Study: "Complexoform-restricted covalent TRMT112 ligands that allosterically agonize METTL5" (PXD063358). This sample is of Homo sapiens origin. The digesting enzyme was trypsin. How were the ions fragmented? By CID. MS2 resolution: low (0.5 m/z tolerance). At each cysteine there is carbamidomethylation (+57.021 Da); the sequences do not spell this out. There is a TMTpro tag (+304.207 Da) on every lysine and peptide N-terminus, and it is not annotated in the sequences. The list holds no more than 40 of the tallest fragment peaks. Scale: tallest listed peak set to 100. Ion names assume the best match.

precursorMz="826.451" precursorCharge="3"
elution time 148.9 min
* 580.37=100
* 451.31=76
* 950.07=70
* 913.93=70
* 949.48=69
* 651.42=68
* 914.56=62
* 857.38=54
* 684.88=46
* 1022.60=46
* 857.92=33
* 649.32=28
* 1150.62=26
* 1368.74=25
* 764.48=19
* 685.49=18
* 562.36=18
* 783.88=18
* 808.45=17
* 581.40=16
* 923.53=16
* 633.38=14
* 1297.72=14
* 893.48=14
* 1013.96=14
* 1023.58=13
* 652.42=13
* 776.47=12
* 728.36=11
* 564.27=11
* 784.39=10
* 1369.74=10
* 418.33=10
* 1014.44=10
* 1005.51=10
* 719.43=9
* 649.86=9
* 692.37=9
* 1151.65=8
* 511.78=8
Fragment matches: 418.33: b1 | 451.31: y1 | 511.78: y6(2+) or b7(2+) | 562.36: y2-H2O | 580.37: y2 | 581.40: y2 iso1 | 633.38: y3-H2O | 649.32: b9(2+) | 651.42: y3 | 652.42: y3 iso1 | 684.88: b10(2+) | 719.43: b11-H2O(2+) or y10-H2O(2+) | 728.36: y10(2+) or b11(2+) | 764.48: y4 | 776.47: b5 | 783.88: b12-H2O(2+) | 857.38: b13(2+) | 893.48: y5 | 913.93: b14(2+) | 923.53: b6 | 949.48: b15(2+) | 1013.96: b16(2+) | 1022.60: y6 or b7 | 1150.62: b8 | 1151.65: b8 iso1 | 1297.72: b9 | 1368.74: b10 | 1369.74: b10 iso1
What it could be:
#1 ITGEAFVQFASQ(+0.98)ELAEK	probable
Calculated monoisotopic mass: 2476.3347 Da | Explained intensity: 75% | Cleavages seen: 11 of 16 | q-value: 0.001 | Protein's organism: Homo sapiens | Neutral mass: 2476.331 Da | Stretches of unproven order: T2-A5, V7-Q8, S11-Q12